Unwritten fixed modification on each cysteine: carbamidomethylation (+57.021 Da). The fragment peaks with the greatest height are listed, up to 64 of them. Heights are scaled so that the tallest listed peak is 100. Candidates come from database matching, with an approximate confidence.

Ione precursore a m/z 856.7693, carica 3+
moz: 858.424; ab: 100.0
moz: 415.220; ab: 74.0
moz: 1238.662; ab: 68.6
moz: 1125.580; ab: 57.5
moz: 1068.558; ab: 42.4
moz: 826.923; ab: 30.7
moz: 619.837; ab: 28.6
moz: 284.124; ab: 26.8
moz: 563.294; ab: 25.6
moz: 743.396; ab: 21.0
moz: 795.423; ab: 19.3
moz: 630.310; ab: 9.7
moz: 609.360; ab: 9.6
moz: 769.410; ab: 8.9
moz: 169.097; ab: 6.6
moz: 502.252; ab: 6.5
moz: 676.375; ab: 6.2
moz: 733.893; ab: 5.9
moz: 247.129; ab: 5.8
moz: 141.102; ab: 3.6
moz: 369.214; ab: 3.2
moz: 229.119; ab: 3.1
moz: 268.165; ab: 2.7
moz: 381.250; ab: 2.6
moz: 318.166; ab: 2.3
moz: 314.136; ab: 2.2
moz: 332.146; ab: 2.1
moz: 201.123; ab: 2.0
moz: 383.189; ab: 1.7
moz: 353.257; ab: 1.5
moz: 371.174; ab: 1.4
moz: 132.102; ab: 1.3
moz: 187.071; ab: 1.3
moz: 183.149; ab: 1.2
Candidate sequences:
- GHHVAQLDPLGILDADLDSSVPADI (confidence 0.99)
Modified residues: none; Chemical formula: C112H178N30O39; Monoisotopic mass: 2567.2867 Da; Matched intensity: 95%; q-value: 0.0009; Protein match: 2-oxoglutarate dehydrogenase complex component E1 (OGDH, Q02218); Residues: 141-165; Measured neutral mass: 2567.286 Da; Order taken from the database: G1-H3, V4-A5, P9-L10, L17-V21
Peak assignments:
b8	858.424
y4	415.220
b12	1238.662
b11	1125.580
b10	1068.558
b16++	826.923
b12++	619.837
int(PAD)	284.124
b11++	563.294
b7	743.396
b6	630.310
int(PLGILD)	609.360
b15++	769.410
int(PA)	169.097
b5	502.252
b13++	676.375
b14++	733.893
y2	247.129
int(PA-CO)	141.102
y2-H2O	229.119
int(PLG)	268.165
int(PLGI)	381.250
y3	318.166
b3-H2O	314.136
b3	332.146
int(DPLG)	383.189
y1	132.102
int(DA)	187.071

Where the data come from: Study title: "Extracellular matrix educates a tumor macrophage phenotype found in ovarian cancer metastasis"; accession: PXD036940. Species: Homo sapiens. Conditions of this sample: clinical group: ovarian cancer metastasis; extract: ECM enrichment, urea solubilization, trypsin digest. Protein digestion was performed with trypsin. Acquisition instrument: Q Exactive.